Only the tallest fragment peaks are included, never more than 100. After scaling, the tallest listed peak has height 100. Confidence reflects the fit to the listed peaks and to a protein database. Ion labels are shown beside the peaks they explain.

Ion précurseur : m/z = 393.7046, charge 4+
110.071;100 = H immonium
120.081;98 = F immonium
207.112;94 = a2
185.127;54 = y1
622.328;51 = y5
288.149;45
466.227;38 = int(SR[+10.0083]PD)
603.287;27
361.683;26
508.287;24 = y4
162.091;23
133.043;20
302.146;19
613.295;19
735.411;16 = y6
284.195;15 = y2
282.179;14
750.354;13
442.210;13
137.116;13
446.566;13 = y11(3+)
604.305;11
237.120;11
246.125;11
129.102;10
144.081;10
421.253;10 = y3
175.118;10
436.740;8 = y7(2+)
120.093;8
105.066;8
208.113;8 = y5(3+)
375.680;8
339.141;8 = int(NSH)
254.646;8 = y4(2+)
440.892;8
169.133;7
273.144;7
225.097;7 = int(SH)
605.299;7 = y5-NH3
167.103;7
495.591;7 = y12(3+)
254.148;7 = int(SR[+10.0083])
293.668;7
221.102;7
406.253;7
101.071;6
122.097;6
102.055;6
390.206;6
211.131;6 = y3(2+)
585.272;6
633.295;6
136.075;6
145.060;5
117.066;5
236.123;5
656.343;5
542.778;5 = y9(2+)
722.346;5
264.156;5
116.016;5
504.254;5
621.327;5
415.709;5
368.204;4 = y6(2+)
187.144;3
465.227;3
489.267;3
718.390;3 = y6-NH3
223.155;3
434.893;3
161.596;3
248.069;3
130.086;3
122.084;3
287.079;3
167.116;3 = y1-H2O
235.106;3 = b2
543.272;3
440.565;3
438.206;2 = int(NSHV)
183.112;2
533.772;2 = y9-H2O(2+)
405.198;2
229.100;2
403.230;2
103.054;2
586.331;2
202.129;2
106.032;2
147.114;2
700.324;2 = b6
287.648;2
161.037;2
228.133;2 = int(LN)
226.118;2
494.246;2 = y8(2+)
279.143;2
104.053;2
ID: SFSR[+10.0083]PDHLNSHVR[+10.0083]
Certainty: near certain, 99%
Modified residues: a heavy SILAC label on R4 and a heavy SILAC label on R13
Chemical formula: C54[13C]12H102N16[15N]8O20
Precursor mass error: +1.6 ppm
Share of listed intensity explained: 53%
From protein: Myc-associated zinc finger protein (MAZ, P56270)
Species: Homo sapiens

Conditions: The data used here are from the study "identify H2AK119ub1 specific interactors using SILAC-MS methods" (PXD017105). Species of origin: Homo sapiens. Conditions of this sample: strain: HEK293T; material: nuclear extract pull-down; extract: mononucleosome pull-down, in-gel digest; bait: H2AK119ub1 mononucleosome and unmodified H2A mononucleosome mixed. Proteins were cut into peptides with trypsin. The fragmentation method was HCD, and the measurements were made on Q Exactive.